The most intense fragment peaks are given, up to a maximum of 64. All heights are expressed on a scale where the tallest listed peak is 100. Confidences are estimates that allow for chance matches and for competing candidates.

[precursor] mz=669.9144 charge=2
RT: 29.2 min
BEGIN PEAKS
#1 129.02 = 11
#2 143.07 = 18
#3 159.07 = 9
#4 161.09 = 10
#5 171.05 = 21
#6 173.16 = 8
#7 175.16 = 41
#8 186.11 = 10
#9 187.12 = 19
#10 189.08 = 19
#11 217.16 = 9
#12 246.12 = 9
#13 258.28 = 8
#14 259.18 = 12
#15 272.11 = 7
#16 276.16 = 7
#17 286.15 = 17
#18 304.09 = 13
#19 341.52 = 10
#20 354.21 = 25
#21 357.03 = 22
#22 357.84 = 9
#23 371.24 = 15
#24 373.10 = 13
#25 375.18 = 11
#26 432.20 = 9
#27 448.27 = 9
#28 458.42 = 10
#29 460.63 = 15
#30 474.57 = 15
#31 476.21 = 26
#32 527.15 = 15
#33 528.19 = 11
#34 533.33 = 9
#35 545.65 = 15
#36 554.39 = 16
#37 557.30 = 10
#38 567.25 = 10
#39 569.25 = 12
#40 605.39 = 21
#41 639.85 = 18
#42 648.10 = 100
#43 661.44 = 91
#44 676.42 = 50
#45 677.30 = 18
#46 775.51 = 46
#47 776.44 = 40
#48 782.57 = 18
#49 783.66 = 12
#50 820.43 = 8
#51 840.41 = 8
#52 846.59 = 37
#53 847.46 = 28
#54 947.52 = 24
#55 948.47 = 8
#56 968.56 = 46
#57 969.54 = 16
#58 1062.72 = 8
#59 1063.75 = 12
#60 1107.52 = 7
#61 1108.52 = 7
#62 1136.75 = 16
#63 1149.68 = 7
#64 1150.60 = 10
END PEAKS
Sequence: TLRGELLGKPVR
Est. probability: 99%
Other candidates: -
Molecular formula: C59H107N19O16 | Mass error: -0.1 ppm | Intensity explained: 17% | Bond coverage: 4 of 11 | Order taken from the database: T1-R3, G4-E5, L6-G8, K9-V11
Ion assignments: 175.16 = y1, 782.57 = y7, 968.56 = y9, 557.30 = b5, 840.41 = b8, 1107.52 = y10-NH3, 187.12 = a2, 354.21 = b3-NH3 or y3-NH3, 371.24 = y3 or b3, 969.54 = y9 isotope

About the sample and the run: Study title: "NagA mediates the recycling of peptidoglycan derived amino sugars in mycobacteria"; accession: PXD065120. This one is from Mycolicibacterium smegmatis. The sample: material: whole cells; medium: Middlebrook 7H9; time: mid-exponential phase (OD600 0.8); genotype: wild type. The protease here was trypsin. The spectra were recorded on Orbitrap Fusion. MS2 resolution: low (0.5 m/z tolerance).